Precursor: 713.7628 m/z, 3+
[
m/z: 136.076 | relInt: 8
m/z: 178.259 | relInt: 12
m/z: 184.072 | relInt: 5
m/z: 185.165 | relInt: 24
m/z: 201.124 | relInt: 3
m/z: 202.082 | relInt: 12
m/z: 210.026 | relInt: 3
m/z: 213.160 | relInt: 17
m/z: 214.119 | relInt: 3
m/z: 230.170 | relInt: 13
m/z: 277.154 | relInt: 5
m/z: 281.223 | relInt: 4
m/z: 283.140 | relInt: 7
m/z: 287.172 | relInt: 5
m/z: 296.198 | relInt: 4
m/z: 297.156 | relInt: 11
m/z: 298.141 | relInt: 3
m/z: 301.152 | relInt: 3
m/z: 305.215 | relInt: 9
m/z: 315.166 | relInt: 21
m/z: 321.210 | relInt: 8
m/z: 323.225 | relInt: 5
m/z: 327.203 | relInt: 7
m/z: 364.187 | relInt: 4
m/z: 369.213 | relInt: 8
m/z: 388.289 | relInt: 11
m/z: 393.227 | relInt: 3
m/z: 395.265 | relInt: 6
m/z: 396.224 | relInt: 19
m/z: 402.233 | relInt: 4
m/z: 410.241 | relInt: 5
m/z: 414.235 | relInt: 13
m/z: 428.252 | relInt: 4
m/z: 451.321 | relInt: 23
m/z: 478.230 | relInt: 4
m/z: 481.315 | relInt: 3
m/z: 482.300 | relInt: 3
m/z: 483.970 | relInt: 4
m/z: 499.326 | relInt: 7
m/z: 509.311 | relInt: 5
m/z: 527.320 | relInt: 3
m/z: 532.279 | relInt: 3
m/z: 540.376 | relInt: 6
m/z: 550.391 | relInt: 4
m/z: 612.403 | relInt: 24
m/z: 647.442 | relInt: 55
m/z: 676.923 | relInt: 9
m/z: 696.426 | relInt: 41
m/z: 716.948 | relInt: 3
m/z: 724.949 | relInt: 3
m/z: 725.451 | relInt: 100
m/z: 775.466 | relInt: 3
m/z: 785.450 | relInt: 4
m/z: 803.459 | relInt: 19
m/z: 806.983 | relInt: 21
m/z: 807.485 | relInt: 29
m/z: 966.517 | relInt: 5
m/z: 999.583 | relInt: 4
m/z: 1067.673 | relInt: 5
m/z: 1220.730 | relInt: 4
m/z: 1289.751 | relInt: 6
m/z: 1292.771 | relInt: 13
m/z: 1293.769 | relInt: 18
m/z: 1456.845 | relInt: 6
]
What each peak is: 451.321: y1 +K[+304.2071] | 550.391: y2 +V | 647.442: y3 +P | 540.376: y4^2+ +K[+304.2071] | 612.403: y6^2+ +GS | 676.923: y7^2+ +E | 725.451: y8^2+ +P | 806.983: y9^2+ +Y | 213.160: b2 +LV | 327.203: b3 +N | 414.235: b4 +S | 527.320: b5 +L | 396.224: b4-H2O | 509.311: b5-H2O | 185.165: a2 | 499.326: a5 | 184.072: internal NS-H2O | 201.124: internal SL | 202.082: internal NS | 214.119: internal VN | 277.154: internal LY | 283.140: internal VNS-H2O | 297.156: internal NSL-H2O | 301.152: internal VNS | 315.166: internal NSL | 364.187: internal SLY | 478.230: internal NSLY | 803.459: internal PEGSK[+304.2071] | 136.076: immonium Y | 305.215: whole tag | 807.485: y9^2+ isotope
Peptide call: LVNSLYPEGSK[+304.2071]PVK[+304.2071]
How sure: 99%
Calculated mass: 2138.2596 Da
Precursor error: +3.2 ppm
Backbone bonds with an ion: 11 of 13
Protein match: Transgelin (Tagln, P37804)
Location: 65-78
Protein's organism: Mus musculus
Measured neutral mass: 2138.267 Da
Order taken from the database: L1-V2, G9-S10

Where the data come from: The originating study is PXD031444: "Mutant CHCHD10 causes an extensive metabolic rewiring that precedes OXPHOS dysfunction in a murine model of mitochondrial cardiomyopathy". Sample species: Mus musculus. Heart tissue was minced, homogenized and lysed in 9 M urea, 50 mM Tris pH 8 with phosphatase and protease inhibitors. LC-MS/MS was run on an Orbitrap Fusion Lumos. Recorded for this sample: material: heart. Peptides were generated by digestion with trypsin. Acquisition details: instrument Orbitrap Fusion Lumos, fragmentation HCD.